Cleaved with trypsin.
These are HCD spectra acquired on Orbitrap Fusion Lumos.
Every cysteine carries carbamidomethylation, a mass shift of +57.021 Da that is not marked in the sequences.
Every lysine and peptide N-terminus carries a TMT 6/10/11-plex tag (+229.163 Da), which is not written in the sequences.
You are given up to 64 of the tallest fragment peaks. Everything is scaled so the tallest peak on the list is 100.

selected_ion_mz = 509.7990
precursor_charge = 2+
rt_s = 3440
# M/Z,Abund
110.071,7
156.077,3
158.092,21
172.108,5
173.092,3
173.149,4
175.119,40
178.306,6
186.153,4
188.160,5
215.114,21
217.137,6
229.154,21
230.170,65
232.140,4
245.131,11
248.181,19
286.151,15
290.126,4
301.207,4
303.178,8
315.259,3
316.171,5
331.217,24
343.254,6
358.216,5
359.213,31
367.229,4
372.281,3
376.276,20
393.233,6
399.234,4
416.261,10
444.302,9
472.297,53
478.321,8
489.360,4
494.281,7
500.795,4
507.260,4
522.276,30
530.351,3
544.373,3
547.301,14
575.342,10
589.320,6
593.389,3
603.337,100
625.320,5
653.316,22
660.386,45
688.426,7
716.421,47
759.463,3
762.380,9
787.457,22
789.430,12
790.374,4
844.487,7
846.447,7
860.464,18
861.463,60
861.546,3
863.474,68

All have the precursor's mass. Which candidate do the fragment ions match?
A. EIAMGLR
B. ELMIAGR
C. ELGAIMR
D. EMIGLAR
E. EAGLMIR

Choice B (ELMIAGR). b and y ions with a match: 6 for A, 12 for B, 6 for C, 6 for D and 4 for E.

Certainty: confident
Assigned peaks: 158.092 y1-17 | 175.119 y1 | 215.114 y2-17 | 217.137 int(LM-28) | 230.170 tag ion | 232.140 y2 | 245.131 int(LM) | 286.151 y3-17 | 303.178 y3 | 316.171 int(MIA) | 331.217 a1 | 358.216 int(LMI) | 359.213 b1 | 399.234 y4-17 | 416.261 y4 | 444.302 a2 | 472.297 b2 | 500.795 precursor-18^2 | 547.301 y5 | 575.342 a3 | 603.337 b3 | 660.386 y6 | 688.426 a4 | 716.421 b4 | 759.463 a5 | 787.457 b5 | 844.487 b6